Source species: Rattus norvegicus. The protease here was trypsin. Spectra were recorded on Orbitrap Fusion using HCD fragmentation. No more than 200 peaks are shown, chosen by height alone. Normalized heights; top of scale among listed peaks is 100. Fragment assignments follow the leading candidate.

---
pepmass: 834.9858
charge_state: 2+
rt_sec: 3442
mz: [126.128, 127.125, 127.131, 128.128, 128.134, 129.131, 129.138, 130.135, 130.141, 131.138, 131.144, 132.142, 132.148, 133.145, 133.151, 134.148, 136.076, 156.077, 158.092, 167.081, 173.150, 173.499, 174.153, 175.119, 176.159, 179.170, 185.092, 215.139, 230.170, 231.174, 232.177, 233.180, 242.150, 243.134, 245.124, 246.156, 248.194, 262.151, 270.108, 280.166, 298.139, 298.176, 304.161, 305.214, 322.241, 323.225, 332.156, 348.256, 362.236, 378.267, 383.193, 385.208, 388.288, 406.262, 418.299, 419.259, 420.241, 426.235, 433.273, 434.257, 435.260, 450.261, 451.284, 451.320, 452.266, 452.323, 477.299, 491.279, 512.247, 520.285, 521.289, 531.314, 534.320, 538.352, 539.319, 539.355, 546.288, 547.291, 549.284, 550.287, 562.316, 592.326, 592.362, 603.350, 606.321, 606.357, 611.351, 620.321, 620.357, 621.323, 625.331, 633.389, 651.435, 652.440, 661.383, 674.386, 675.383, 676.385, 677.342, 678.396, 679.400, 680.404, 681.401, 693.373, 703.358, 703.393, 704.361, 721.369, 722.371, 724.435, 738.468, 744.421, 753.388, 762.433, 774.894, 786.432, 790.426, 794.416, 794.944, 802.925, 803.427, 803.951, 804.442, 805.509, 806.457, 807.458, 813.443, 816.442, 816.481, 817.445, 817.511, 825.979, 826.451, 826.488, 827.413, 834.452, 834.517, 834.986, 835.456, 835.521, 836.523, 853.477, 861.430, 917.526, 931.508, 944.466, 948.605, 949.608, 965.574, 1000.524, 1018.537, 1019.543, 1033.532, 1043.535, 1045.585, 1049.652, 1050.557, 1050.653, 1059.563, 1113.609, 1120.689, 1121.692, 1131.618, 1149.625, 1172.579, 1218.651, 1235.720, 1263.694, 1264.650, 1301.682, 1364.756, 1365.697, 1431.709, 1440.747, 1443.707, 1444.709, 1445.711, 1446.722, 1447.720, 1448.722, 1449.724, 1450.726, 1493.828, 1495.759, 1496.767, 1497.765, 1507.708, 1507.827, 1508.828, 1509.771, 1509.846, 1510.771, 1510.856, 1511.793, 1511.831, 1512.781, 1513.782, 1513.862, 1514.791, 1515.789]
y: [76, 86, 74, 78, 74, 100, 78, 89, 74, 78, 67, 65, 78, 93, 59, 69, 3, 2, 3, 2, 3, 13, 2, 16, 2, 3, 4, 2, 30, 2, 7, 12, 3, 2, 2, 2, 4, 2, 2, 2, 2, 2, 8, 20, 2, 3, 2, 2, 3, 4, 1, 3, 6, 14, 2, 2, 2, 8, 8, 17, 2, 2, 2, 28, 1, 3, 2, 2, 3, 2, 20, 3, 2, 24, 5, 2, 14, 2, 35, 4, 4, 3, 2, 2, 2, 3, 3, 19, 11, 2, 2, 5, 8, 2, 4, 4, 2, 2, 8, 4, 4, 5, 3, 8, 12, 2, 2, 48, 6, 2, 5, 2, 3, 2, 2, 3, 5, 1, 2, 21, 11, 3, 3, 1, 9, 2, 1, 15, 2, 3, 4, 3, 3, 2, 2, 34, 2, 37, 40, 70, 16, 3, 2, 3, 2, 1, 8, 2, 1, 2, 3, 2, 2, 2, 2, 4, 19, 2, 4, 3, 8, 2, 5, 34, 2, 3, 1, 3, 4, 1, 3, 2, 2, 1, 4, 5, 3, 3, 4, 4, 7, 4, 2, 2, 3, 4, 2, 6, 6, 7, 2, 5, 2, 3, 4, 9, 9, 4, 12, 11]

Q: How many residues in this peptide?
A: 10 amino acid residues.

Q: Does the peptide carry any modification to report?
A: Yes, namely a TMTpro tag on the N-terminus and a TMTpro tag on K10.

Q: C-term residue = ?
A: Lysine (K).

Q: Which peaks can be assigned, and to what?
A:
  451.320 y1
  538.352 y2
  651.435 y3
  738.468 y4
  948.605 y6
  1049.652 y7
  1120.689 y8
  1235.720 y9
  434.257 b1
  549.284 b2
  620.321 b3
  721.369 b4
  931.508 b6
  1018.537 b7
  1131.618 b8
  1218.651 b9
  817.511 y5-H2O
  703.358 b4-H2O
  816.442 b5-H2O
  1000.524 b7-H2O
  1113.609 b8-H2O
  406.262 a1
  521.289 a2
  592.326 a3
  693.373 a4
  825.979 p-H2O++
  834.986 p++
  280.166 internal-LPS-H2O
  298.176 internal-LPS
  385.208 internal-PSLS
  305.214 cleaved tag
  126.128 tag reporter
  127.125 tag reporter
  127.131 tag reporter
  128.128 tag reporter
  128.134 tag reporter
  129.131 tag reporter
  129.138 tag reporter
  130.135 tag reporter
  130.141 tag reporter
  131.138 tag reporter
  131.144 tag reporter
  132.142 tag reporter
  132.148 tag reporter
  133.145 tag reporter
  133.151 tag reporter
  134.148 tag reporter
  435.260 b1 isotope
  452.323 y1 isotope
  539.355 y2 isotope
  550.287 b2 isotope
  621.323 b3 isotope
  652.440 y3 isotope
  704.361 b4-H2O isotope
  722.371 b4 isotope
  817.445 b5-H2O isotope
  826.488 p-H2O++ isotope
  949.608 y6 isotope
  1019.543 b7 isotope
  1050.653 y7 isotope
  1121.692 y8 isotope

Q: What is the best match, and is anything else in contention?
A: [TMTpro]-EDATLPSLSK[TMTpro]
Confidence: 99%
Lower-ranked matches: none

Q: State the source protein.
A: Rho GTPase-activating protein 35 (Arhgap35, P81128), residues 999 to 1008 (other genes whose proteins hold it: 1).

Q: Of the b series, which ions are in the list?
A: b1, b2, b3, b4, b6, b7, b8 and b9.

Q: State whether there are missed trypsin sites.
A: Missed sites: 0.